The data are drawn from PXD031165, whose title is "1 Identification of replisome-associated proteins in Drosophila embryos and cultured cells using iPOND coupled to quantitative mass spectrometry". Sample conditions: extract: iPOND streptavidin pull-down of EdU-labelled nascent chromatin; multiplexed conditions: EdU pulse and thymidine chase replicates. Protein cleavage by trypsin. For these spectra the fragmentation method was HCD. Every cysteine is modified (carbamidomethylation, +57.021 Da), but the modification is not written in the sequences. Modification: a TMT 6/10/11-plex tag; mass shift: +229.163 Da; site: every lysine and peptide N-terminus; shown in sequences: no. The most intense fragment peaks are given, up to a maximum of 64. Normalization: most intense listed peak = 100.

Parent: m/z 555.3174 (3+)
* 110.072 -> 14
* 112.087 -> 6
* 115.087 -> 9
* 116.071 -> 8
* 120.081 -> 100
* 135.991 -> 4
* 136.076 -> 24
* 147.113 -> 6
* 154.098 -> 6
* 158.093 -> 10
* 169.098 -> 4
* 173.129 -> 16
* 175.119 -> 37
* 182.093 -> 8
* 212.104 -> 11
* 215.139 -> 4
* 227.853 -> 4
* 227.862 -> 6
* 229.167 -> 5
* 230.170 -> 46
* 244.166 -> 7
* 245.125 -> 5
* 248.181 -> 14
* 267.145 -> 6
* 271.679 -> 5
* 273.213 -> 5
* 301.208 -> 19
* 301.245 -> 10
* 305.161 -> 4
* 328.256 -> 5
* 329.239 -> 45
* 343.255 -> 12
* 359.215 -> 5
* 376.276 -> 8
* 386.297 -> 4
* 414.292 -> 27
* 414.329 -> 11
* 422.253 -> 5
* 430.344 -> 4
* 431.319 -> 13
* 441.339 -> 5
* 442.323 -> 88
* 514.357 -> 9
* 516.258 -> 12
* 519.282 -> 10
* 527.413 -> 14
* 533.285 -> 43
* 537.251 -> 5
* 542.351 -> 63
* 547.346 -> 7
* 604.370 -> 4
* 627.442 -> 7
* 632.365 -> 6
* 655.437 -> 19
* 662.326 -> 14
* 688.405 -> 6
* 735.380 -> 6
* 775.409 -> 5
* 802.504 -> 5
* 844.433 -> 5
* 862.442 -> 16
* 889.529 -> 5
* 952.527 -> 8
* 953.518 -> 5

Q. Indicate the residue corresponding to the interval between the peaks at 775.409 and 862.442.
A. They sit 87.033 apart, and that matches serine (S) (residue mass 87.032).

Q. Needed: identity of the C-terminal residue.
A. R, arginine.

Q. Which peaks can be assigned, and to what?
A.
ion	m/z
imm(R-NH3)	112.087
imm(F)	120.081
y1-NH3	158.093
y1	175.119
internal PN	212.104
whole tag	230.170
y4++	267.145
a1	273.213
b1	301.208
y2-NH3	305.161
a2	386.297
b2	414.292
a3	514.357
y4-NH3	516.258
y4	533.285
b3	542.351
a4	627.442
b4	655.437
y5	662.326
y6	775.409
b5	802.504
y7-H2O	844.433
y7	862.442
b6	889.529

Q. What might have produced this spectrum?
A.
1. ALQIFSLEPNFR (99%)

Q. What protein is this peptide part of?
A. Regulatory protein zeste (Dmel\CG15107, A0A0B4KFV4), residues 96 to 107.

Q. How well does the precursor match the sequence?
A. The calculated value is m/z 555.3172, and the resulting error is +0.4 ppm.

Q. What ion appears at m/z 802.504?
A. m/z 802.504 is due to b5, that is, the first 5 residues (ALQIF), charge 1+.